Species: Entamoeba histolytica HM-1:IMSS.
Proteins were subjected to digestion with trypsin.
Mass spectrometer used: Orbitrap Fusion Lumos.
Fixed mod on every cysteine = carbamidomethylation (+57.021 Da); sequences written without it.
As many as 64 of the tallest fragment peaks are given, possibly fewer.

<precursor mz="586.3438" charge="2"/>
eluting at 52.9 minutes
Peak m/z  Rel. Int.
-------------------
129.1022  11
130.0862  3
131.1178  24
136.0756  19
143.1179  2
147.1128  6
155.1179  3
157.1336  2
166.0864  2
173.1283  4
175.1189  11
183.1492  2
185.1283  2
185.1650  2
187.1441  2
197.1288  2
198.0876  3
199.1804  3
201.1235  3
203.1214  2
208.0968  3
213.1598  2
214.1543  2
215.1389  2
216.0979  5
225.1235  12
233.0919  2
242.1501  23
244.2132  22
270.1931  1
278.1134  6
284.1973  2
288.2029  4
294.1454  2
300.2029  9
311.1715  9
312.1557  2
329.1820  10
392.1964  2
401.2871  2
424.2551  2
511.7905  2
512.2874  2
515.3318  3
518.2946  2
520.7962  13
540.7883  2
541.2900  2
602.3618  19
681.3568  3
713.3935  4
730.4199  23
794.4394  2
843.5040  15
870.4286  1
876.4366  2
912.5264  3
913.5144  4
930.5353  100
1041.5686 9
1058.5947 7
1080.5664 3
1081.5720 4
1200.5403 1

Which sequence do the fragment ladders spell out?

Neutral mass 1170.673 Da (precursor m/z 586.3438, 2+).

y ladder, read from the C-terminal end, beginning with water plus a proton (19.018):
y1 175.1189: +156.1011 = R
y2 288.2029: +113.0840 = L/I
y3 401.2871: +113.0842 = L/I
y4 515.3318: +114.0447 = N
y5 602.3618: +87.0300 = S
y6 730.4199: +128.0581 = Q
y7 843.5040: +113.0841 = L/I
y8 930.5353: +87.0313 = S
y9 1058.5947: +128.0594 = Q
Step from the final y ion to the whole peptide (MH+): 113.09 = L/I

b series from the N-terminal end, starting value H+ (1.007):
b2 242.1501: +241.1428 = a gap that fits L/I + Q (order open)
b3 329.1820: +87.0319 = S

IQSLQSNILR is the matched peptide, and its calculated mass is 1170.672 Da. The ladders do not distinguish L from I.

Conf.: 99%
Ion assignments: y1 (175.1189); y2 (288.2029); y3 (401.2871); y4 (515.3318); y5 (602.3618); y6 (730.4199); y7 (843.5040); y8 (930.5353); y9 (1058.5947); b2 (242.1501); b3 (329.1820); y2-H2O (270.1931); y6-NH3 (713.3935); y8-H2O (912.5264); y8-NH3 (913.5144); y9-NH3 (1041.5686); y9-H2O²⁺ (520.7962); b2-NH3 (225.1235); b3-H2O (311.1715); b3-NH3 (312.1557); b4-H2O (424.2551); a2 (214.1543); int SL-CO (173.1283); int QS-H2O (198.0876); int SL (201.1235); int QS (216.0979)